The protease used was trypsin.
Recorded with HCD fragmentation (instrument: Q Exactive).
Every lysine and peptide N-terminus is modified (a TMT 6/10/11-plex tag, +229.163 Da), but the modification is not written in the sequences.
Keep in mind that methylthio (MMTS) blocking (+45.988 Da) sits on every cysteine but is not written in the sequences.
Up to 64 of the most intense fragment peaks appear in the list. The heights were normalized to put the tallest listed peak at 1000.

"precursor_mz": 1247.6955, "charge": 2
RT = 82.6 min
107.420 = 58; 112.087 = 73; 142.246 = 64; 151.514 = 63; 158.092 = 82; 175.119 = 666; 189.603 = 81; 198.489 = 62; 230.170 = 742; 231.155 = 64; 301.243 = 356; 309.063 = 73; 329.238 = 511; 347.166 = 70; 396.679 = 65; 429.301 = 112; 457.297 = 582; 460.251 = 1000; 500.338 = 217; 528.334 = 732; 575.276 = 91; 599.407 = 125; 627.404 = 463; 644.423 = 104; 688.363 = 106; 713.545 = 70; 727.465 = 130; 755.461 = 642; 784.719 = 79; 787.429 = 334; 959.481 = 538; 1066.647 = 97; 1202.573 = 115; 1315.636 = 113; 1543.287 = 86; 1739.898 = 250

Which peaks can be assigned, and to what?
175.12,y1
347.17,y3
460.25,y4
575.28,y5
688.36,y6
787.43,y7
959.48,y9
1202.57,y11
1315.64,y12
1739.90,y16
329.24,b1
457.30,b2
528.33,b3
627.40,b4
755.46,b5
1066.65,b8
158.09,y1-NH3
301.24,a1
429.30,a2
500.34,a3
599.41,a4
727.47,a5
112.09,imm(R-NH3)
230.17,intact tag

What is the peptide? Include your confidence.
  VQAVQPTLILQDGDVIDLGDR (confidence 99%)

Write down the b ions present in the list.
b1, b2, b3, b4, b5 and b8.